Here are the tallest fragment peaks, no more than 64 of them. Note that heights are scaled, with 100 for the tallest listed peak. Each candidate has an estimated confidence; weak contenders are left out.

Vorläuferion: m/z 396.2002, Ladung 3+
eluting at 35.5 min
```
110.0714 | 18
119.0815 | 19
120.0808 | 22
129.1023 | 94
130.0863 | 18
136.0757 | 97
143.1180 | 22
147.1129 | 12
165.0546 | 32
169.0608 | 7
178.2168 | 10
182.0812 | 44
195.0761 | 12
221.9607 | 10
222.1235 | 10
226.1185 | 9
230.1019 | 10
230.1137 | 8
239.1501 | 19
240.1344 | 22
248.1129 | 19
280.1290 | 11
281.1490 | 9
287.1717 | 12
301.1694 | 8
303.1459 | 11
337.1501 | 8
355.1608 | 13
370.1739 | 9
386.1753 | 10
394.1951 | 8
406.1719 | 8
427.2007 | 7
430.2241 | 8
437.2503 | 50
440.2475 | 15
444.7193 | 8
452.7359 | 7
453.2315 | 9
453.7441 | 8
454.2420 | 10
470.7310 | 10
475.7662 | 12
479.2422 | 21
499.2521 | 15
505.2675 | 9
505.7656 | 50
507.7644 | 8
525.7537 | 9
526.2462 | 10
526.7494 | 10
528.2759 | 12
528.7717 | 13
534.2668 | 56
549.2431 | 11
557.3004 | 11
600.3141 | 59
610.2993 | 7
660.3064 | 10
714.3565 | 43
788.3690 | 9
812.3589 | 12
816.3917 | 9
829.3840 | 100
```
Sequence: TQKDNYRVY
ID confidence: 0.99
Formula: C52H79N15O17 | Intensity explained: 42% | Backbone bonds with an ion: 7 of 8 | Protein's organism: Homo sapiens | Neutral mass: 1185.579 Da | Stretches of unproven order: T1-Q2
Fragment annotation:
136.0757 → Y immonium
182.0812 → y1
230.1137 → b2
281.1490 → y2
437.2503 → y3
444.7193 → b7-H2O^2
470.7310 → y7-NH3^2
479.2422 → y7^2
534.2668 → y8-H2O^2
549.2431 → internal DNYR
600.3141 → y4
714.3565 → y5
812.3589 → y6-NH3
829.3840 → y6

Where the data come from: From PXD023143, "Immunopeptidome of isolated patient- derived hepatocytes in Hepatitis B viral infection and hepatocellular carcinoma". The sample analysed here came from Homo sapiens. Sample conditions: extract: HLA-I bound peptides (immunoprecipitation). The experiment did not involve protease digestion of the sample. Spectra from Orbitrap Fusion Lumos, fragmentation method HCD.